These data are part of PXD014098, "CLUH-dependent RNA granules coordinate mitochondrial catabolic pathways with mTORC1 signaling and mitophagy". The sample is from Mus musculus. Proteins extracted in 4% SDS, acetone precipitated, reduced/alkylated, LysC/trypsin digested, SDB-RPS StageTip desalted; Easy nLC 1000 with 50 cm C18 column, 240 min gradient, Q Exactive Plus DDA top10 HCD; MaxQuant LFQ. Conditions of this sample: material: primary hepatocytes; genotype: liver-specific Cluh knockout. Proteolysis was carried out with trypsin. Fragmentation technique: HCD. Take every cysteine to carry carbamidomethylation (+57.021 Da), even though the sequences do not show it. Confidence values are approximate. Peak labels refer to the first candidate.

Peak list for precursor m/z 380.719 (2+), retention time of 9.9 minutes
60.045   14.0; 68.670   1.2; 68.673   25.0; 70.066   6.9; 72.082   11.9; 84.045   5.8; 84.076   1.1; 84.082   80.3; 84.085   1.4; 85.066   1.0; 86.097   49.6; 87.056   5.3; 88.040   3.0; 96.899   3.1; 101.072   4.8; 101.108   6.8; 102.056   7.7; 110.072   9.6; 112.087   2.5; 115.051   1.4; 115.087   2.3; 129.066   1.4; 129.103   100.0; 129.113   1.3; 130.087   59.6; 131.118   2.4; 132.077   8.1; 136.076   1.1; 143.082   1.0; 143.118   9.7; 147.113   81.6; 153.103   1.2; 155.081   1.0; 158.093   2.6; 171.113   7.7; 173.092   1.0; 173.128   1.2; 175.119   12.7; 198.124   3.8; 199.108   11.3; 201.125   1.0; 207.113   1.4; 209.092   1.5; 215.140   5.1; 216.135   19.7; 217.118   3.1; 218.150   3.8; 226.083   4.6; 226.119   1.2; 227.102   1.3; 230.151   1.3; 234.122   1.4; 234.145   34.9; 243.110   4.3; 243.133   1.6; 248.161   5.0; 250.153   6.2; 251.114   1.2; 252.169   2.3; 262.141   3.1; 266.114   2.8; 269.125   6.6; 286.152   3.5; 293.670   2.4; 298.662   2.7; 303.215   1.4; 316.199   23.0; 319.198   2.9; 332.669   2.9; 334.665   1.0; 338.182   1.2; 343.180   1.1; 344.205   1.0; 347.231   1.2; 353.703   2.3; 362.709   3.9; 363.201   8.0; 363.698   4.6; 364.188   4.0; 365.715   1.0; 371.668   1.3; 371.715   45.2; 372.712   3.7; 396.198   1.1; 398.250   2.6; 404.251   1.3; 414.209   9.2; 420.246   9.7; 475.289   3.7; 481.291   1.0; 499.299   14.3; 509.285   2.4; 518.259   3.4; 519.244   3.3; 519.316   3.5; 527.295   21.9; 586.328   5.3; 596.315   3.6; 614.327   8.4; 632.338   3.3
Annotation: 147.11: y1 +K; 234.15: y2 +S; 347.23: y3 +L; 404.25: y4 +G; 475.29: y5 +A; 316.20: y6^2 +R; 286.15: b2 +ER; 414.21: b4 +AG; 527.30: b5 +L; 614.33: b6 +S; 129.10: y1-H2O; 130.09: y1-NH3; 216.14: y2-H2O; 217.12: y2-NH3; 269.13: b2-NH3; 396.20: b4-H2O; 509.29: b5-H2O; 596.32: b6-H2O; 298.66: b6-H2O^2; 102.06: a1; 499.30: a5; 586.33: a6; 371.72: precursor-H2O^2; 101.07: internal-AG-CO; 129.07: internal-AG; 143.12: internal-GL-CO; 171.11: internal-GL; 173.13: internal-LS-CO; 201.13: internal-LS; 398.25: internal-RAGL; 60.05: Imm-S; 84.05: Imm-E-H2O; 84.08: Imm-K-NH3; 86.10: Imm-L/I; 101.11: Imm-K; 112.09: Imm-R-NH3; 129.11: Imm-R
Candidate peptides:
#1 ERAGLSK	99%
Modifications: none
Share of listed intensity explained: 73%
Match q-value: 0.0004
Taxon: Mus musculus
Order not fixed by the main ion series: none